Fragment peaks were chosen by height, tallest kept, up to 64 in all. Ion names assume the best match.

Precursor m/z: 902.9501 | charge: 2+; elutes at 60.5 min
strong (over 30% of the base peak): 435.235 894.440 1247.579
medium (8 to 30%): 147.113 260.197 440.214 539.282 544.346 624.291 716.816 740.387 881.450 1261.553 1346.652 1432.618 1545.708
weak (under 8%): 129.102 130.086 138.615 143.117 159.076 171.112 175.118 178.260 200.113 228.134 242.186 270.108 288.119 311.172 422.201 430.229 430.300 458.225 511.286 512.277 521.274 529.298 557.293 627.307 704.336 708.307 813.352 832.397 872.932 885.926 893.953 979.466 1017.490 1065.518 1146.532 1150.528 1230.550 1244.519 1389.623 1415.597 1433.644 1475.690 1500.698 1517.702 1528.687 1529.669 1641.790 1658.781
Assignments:
  129.10 y1-H2O
  130.09 y1-NH3
  147.11 y1
  200.11 b1
  242.19 y2-H2O
  260.20 y2
  430.30 y4
  544.35 y5
  627.31 b5
  708.31 b12-NH3++
  716.82 b12++
  740.39 b6
  893.95 precursor-H2O++
  894.44 precursor-NH3++
  1017.49 b8
  1065.52 y9
  1146.53 b9
  1244.52 b10-NH3
  1261.55 b10
  1415.60 b12-NH3
  1432.62 b12
  1517.70 a13
  1528.69 b13-NH3
  1545.71 b13
  1641.79 b14-NH3
  1658.78 b14
Candidate sequences: {"[+43.0058]-RGPC[+57.0215]IIYNEDNGIIK": "leaning"}

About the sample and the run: The material is from Mus musculus. Sample conditions: material: liver; time: adult; extract: 80S ribosome (monosome) proteins. Protease used: trypsin. The mass spectrometer used was Orbitrap Fusion Lumos, with HCD as the fragmentation method.